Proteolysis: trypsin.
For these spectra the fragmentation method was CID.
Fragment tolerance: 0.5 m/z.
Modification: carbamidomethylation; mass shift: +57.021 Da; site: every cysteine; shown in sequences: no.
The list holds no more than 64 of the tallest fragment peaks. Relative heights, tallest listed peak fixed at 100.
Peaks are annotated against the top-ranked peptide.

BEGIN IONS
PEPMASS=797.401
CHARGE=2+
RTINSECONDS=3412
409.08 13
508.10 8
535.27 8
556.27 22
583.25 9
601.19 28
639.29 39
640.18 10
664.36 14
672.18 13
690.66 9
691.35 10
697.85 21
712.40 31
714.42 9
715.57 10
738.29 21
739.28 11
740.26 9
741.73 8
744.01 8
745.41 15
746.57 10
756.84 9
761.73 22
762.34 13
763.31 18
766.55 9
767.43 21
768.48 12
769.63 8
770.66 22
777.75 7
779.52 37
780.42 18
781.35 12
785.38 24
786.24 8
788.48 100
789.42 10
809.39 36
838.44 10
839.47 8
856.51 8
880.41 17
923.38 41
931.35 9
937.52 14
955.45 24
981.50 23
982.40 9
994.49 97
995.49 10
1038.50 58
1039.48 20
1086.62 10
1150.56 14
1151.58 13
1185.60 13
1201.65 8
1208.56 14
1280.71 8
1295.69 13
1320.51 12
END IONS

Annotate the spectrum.
mz,ion
409.08,y3+
508.10,y4+
556.27,b6+
639.29,y5+
640.18,y5+ M+1
712.40,y14++
714.42,b8+
738.29,y6+
739.28,y6+ M+1
767.43,b9-H2O+
768.48,b9-H2O+ M+1
785.38,b9+
786.24,b9+ M+1
788.48,precursor-H2O++
809.39,y7+
838.44,b10-H2O+
856.51,b10+
880.41,y8+
937.52,b11-H2O+
955.45,b11+
981.50,y9+
982.40,y9+ M+1
1038.50,y10+
1039.48,y10+ M+1
1086.62,b12+
1151.58,y11+
1185.60,b13+
1208.56,y12+
1295.69,y13+

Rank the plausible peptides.
AVQSGLGTAAVMVM(ox)DK
Assignment confidence: 98%

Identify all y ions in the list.
y3, y4, y5, y6, y7, y8, y9, y10, y11, y12, y13 and y14.

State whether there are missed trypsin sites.
None.